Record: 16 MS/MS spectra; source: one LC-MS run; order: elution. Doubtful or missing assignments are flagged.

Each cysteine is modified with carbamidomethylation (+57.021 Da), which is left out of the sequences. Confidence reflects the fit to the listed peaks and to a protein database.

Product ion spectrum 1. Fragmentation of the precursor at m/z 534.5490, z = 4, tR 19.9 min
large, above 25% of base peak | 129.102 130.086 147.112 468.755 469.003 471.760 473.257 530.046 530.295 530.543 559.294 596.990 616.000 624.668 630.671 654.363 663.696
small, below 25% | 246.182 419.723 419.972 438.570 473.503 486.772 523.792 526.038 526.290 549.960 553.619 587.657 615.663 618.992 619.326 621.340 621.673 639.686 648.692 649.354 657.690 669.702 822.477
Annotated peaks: 129.102 [y_1-H2O], 130.086 [y_1-NH3], 147.112 [y_1], 246.182 [y_2], 438.570 [b_11(3+)], 471.760 [b_8(2+)], 530.046 [prec-H2O(4+)], 530.295 [prec-NH3(4+)], 530.543 [prec-NH3(4+)+i], 559.294 [b_15(3+)], 596.990 [b_16(3+)], 630.671 [b_17(3+)], 663.696 [b_18(3+)], 669.702 [y_18(3+)], 822.477 [y_8]
Top candidate: KRAVSREDSQRPGAHLTVK
Estimated probability: 90%
Competing matches: none close
Molecular formula: C89H155N33O28
Monoisotopic mass: 2134.1719 Da
Backbone bonds with an ion: 7 of 18

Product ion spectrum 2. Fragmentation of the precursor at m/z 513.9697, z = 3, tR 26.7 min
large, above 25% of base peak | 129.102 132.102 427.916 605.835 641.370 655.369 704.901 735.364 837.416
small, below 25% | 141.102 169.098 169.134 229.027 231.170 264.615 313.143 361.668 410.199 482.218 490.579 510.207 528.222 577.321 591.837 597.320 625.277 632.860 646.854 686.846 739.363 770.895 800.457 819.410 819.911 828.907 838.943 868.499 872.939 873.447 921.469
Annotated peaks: 132.102 [y_1], 231.170 [y_2], 577.321 [b_10(2+)], 597.320 [b_11-NH3(2+)], 605.835 [b_11(2+)], 646.854 [b_12-NH3(2+)], 655.369 [b_12(2+)], 704.901 [b_13(2+)]
Top candidate: KNQAVKERAQGVVL
Estimated probability: 90%
Competing matches: none close
Molecular formula: C66H118N22O20
Monoisotopic mass: 1538.8893 Da
Backbone bonds with an ion: 4 of 13

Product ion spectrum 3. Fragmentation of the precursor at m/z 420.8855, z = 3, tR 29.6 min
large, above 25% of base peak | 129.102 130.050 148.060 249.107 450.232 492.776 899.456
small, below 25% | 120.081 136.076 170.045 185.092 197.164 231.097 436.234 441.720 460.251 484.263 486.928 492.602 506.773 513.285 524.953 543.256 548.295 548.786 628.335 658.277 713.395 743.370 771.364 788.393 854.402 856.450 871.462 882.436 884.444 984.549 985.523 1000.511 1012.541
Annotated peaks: 130.050 [y_1-H2O], 148.060 [y_1], 231.097 [y_2-H2O], 249.107 [y_2], 441.720 [b_8-NH3(2+)], 450.232 [b_8(2+)], 506.773 [b_9(2+)], 548.295 [b_10-H2O(2+)], 548.786 [b_10-NH3(2+)], 871.462 [a_8], 882.436 [b_8-NH3], 899.456 [b_8], 984.549 [a_9], 1012.541 [b_9]
Top candidate: KLDEREAGITE
Estimated probability: 90%
Competing matches: none close
Molecular formula: C52H89N15O21
Monoisotopic mass: 1259.6357 Da
Backbone bonds with an ion: 3 of 10

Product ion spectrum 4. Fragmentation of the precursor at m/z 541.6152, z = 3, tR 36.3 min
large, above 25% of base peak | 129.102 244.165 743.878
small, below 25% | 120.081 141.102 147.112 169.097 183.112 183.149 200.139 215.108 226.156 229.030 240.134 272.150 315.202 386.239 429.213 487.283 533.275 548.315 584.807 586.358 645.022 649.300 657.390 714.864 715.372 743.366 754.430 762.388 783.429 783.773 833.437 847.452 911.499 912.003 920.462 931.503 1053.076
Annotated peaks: 533.275 [b_5], 649.300 [y_5], 762.388 [y_6], 833.437 [y_7], 920.462 [y_8]
Top candidate: KM(+15.99)VTGVASALSSRYH
Estimated probability: 90%
Competing matches: none close
Molecular formula: C69H115N21O22S
Monoisotopic mass: 1621.8246 Da
Backbone bonds with an ion: 5 of 14
Likely also present: KQVSGPERTIPITREEKPAVTAAPK (5+), giving 147.112 [y_1], 244.165 [y_2], 315.202 [y_3], 386.239 [y_4], 586.358 [y_6], 657.390 [y_7]

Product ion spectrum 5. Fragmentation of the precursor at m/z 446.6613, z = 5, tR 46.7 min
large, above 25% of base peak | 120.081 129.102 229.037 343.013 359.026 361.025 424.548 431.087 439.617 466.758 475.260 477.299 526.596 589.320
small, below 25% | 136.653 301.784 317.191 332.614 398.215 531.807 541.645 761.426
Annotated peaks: 120.081 [imm. F], 317.191 [y_3], 475.260 [y_8(2+)], 477.299 [b_10(2+)], 531.807 [y_9(2+)], 589.320 [y_10(2+)]
Top candidate: KVAGASRIIGVDINKDKFARA
Estimated probability: 90%
Competing matches: none close
Molecular formula: C98H169N31O28
Monoisotopic mass: 2228.2753 Da
Backbone bonds with an ion: 5 of 20

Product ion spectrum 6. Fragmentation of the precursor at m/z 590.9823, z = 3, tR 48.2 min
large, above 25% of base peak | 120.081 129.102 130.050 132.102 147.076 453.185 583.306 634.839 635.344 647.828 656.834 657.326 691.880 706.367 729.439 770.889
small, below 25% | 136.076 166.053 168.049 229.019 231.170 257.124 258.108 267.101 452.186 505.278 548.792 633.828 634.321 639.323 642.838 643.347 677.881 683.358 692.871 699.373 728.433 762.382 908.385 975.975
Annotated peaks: 132.102 [y_1], 231.170 [y_2], 505.278 [b_10(2+)], 548.792 [b_11(2+)], 583.306 [b_12-H2O(2+)], 647.828 [b_13-H2O(2+)], 656.834 [b_13(2+)], 706.367 [b_14(2+)], 762.382 [y_7], 770.889 [b_15(2+)]
Top candidate: KRQAQSPGGVSSEVEVL
Estimated probability: 90%
Competing matches: none close
Molecular formula: C74H127N23O27
Monoisotopic mass: 1769.9272 Da
Backbone bonds with an ion: 6 of 16

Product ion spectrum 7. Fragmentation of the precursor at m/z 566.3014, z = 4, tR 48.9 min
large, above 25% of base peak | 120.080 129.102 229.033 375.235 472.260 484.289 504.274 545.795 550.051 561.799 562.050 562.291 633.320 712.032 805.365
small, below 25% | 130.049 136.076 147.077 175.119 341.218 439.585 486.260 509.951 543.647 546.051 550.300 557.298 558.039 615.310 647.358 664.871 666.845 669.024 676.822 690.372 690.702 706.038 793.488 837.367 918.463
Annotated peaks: 120.080 [imm. F], 175.119 [y_1], 375.235 [y_3], 486.260 [y_4-H2O], 504.274 [y_4], 550.300 [prec-CH4SO(4+)], 561.799 [prec-H2O(4+)], 562.050 [prec-NH3(4+)], 615.310 [y_5-H2O], 633.320 [y_5], 669.024 [y_17(3+)], 712.032 [y_18(3+)], 805.365 [y_7], 918.463 [y_8]
Top candidate: KELKPTKPM(+15.99)QFLGDEETVR
Estimated probability: 90%
Competing matches: none close
Molecular formula: C99H164N26O32S
Monoisotopic mass: 2261.1726 Da
Backbone bonds with an ion: 8 of 18

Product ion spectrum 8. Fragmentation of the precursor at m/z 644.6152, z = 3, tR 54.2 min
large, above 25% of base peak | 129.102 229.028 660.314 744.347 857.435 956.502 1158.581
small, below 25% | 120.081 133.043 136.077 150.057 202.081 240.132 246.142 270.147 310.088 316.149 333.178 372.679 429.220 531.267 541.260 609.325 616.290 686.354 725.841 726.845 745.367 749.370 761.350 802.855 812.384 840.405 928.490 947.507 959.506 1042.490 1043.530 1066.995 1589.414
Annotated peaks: 133.043 [imm. C(cam)], 136.077 [imm. Y], 150.057 [y_1], 310.088 [y_2], 660.314 [b_11(2+)], 725.841 [b_12(2+)], 761.350 [b_13(2+)]
Top candidate: KLAEQAERYDDMATCM
Estimated probability: 90%
Competing matches: none close
Molecular formula: C78H126N22O29S3
Monoisotopic mass: 1930.8223 Da
Backbone bonds with an ion: 5 of 15
Likely also present: KQETEQLVSNL (2+), giving 333.178 [y_3], 616.290 [b_5], 744.347 [b_6], 857.435 [b_7], 956.502 [b_8], 1043.530 [b_9]

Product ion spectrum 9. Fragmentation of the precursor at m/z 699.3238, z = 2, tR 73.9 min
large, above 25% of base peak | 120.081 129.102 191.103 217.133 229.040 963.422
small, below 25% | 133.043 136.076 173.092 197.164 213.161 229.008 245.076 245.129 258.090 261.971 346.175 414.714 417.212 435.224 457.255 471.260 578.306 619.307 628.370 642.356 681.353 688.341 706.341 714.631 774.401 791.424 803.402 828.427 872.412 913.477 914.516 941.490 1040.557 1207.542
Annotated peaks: 120.081 [imm. F], 133.043 [imm. C(cam)], 173.092 [y_2-H2O], 191.103 [y_2], 346.175 [int(PFT)], 417.212 [y_4-H2O], 435.224 [y_4], 619.307 [b_5], 706.341 [b_6], 803.402 [b_7], 963.422 [b_8], 1207.542 [b_10]
Top candidate: KIFDDSPCPFTA
Estimated probability: 90%
Competing matches: none close
Molecular formula: C63H92N14O20S
Monoisotopic mass: 1396.6333 Da
Backbone bonds with an ion: 5 of 11

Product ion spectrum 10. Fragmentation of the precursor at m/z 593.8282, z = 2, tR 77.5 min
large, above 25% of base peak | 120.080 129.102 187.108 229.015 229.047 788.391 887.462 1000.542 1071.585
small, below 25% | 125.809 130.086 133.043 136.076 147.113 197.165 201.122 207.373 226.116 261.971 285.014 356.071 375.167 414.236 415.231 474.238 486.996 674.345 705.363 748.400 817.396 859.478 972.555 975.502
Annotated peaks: 136.076 [imm. Y], 187.108 [y_2], 375.167 [int(PYN)], 414.236 [b_4], 474.238 [int(PYNV)], 674.345 [b_6], 788.391 [b_7], 887.462 [b_8], 972.555 [a_9], 1000.542 [b_9], 1071.585 [b_10]
Top candidate: KGLDPYNVLAP
Estimated probability: 99%
Competing matches: none close
Molecular formula: C55H87N13O16
Monoisotopic mass: 1185.6394 Da
Backbone bonds with an ion: 6 of 10

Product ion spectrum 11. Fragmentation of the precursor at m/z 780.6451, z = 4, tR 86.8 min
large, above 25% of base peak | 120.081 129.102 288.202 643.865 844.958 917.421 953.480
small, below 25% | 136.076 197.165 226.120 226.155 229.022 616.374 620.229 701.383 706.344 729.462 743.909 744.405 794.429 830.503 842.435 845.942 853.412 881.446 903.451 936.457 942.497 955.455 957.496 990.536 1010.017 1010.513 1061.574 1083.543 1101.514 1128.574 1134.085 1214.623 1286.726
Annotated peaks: 120.081 [imm. F], 136.076 [imm. Y], 226.155 [int(PK)], 616.374 [y_6], 643.865 [y_12(2+)], 701.383 [y_13(2+)], 706.344 [b_6], 729.462 [y_7], 830.503 [y_8], 853.412 [b_7], 917.421 [b_15(2+)], 936.457 [b_8-H2O], 953.480 [y_17(2+)], 990.536 [y_9], 1010.017 [y_18(2+)], 1010.513 [y_18(2+)+i], 1061.574 [y_10], 1083.543 [y_19(2+)], 1101.514 [b_9], 1134.085 [y_20(2+)], 1214.623 [b_10], 1286.726 [y_12]
Top candidate: KIGDEYFTFITDCKDPKACTILLRGAS
Estimated probability: 90%
Competing matches: none close
Molecular formula: C138H219N35O43S2
Monoisotopic mass: 3118.5467 Da
Backbone bonds with an ion: 12 of 26

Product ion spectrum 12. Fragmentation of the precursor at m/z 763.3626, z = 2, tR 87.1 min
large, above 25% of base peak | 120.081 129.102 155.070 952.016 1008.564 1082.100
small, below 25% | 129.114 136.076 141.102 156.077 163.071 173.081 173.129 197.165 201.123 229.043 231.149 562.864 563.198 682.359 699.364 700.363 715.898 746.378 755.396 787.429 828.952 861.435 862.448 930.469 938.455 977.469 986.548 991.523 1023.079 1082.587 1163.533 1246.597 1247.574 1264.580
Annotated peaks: 120.081 [imm. F], 136.076 [imm. Y], 163.071 [y_2], 682.359 [b_5-NH3], 862.448 [b_6], 977.469 [b_7], 1163.533 [b_9], 1264.580 [b_10]
Top candidate: KYFLFYDGETVSG
Estimated probability: 90%
Competing matches: none close
Molecular formula: C73H100N14O22
Monoisotopic mass: 1524.7137 Da
Backbone bonds with an ion: 5 of 12

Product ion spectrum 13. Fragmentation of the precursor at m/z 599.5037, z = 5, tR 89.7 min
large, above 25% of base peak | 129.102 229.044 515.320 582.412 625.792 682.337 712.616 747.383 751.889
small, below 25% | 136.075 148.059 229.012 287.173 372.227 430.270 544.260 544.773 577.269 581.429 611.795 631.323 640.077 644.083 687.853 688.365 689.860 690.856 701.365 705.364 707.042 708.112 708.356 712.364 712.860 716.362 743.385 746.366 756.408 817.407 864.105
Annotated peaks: 136.075 [imm. Y], 148.059 [y_1], 544.260 [b_9(2+)], 577.269 [y_4], 625.792 [b_10(2+)], 631.323 [y_10(2+)], 682.337 [b_11(2+)], 687.853 [y_11(2+)], 743.385 [y_12-NH3(2+)], 746.366 [b_12(2+)], 747.383 [y_6], 751.889 [y_12(2+)]
Top candidate: KQEDEVMRAYLQQLRQETGLRLCE
Estimated probability: 90%
Competing matches: none close
Molecular formula: C125H209N39O42S2
Monoisotopic mass: 2992.4859 Da
Backbone bonds with an ion: 9 of 23

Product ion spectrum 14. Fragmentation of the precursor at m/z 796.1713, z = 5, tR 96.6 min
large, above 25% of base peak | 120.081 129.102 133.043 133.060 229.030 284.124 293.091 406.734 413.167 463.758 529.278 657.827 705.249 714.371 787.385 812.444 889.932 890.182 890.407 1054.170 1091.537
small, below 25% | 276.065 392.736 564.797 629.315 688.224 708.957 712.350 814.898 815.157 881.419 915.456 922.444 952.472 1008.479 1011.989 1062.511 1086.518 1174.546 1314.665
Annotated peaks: 120.081 [imm. F], 133.043 [imm. C(cam)], 133.060 [y_1], 276.065 [y_2-NH3], 284.124 [int(PAD)], 293.091 [y_2], 406.734 [b_7(2+)], 413.167 [int(PADE)], 463.758 [b_8(2+)], 529.278 [b_9(2+)], 564.797 [b_10(2+)], 629.315 [b_11(2+)], 657.827 [b_12(2+)], 688.224 [y_6-NH3], 705.249 [y_6], 714.371 [b_13(2+)], 1011.989 [b_18(2+)], 1062.511 [b_19(2+)], 1091.537 [b_28(3+)], 1314.665 [b_12]
Top candidate: KERVEAVNMAEGIIHDTETKMEEFKDQLPADECN
Estimated probability: 90%
Competing matches: none close
Molecular formula: C166H266N46O61S3
Monoisotopic mass: 3975.8289 Da
Backbone bonds with an ion: 12 of 33

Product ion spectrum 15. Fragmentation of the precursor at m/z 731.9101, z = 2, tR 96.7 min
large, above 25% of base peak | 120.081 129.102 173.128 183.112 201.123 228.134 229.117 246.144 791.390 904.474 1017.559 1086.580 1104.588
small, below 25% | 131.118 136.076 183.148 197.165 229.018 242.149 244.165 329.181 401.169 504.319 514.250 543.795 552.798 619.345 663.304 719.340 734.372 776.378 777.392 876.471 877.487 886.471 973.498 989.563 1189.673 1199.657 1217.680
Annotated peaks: 136.076 [imm. Y], 173.128 [int(IS-CO)], 183.112 [int(IS-H2O)], 201.123 [int(IS)], 228.134 [y_2-H2O], 229.117 [y_2-NH3], 242.149 [int(LQ)], 246.144 [y_2], 329.181 [int(SLQ)], 401.169 [int(DDGL)], 504.319 [b_4], 543.795 [b_10-H2O(2+)], 552.798 [b_10(2+)], 619.345 [b_5], 734.372 [b_6], 791.390 [b_7], 886.471 [b_8-H2O], 904.474 [b_8], 989.563 [a_9], 1017.559 [b_9], 1086.580 [b_10-H2O], 1104.588 [b_10], 1189.673 [a_11], 1199.657 [b_11-H2O], 1217.680 [b_11]
Top candidate: KIYVDDGLISLQV
Estimated probability: 99%
Competing matches: none close
Molecular formula: C67H111N15O21
Monoisotopic mass: 1461.8079 Da
Backbone bonds with an ion: 8 of 12

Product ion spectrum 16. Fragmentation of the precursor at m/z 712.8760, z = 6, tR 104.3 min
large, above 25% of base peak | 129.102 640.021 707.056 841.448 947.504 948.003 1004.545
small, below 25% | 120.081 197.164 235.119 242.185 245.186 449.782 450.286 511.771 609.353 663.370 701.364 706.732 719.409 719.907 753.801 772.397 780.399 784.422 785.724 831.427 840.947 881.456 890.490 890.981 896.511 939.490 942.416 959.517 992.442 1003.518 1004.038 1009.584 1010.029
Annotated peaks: 120.081 [imm. F], 242.185 [b_2], 245.186 [y_2], 609.353 [b_11(2+)], 640.021 [b_18(3+)], 663.370 [y_11-H2O(2+)], 784.422 [y_13-H2O(2+)], 785.724 [y_19(3+)], 896.511 [b_8], 959.517 [b_18(2+)], 1009.584 [b_9]
Top candidate: KLNQALLDLHALGSARTDPHLCDFLETHFLDEEVKLI
Estimated probability: 60%
Competing matches: none close

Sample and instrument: Species sampled: Homo sapiens. Conditions of this sample: material: frontal cortex; clinical group: Alzheimer's disease. Enzyme: Lys-N. Precursors were fragmented using HCD; instrument: Orbitrap Eclipse.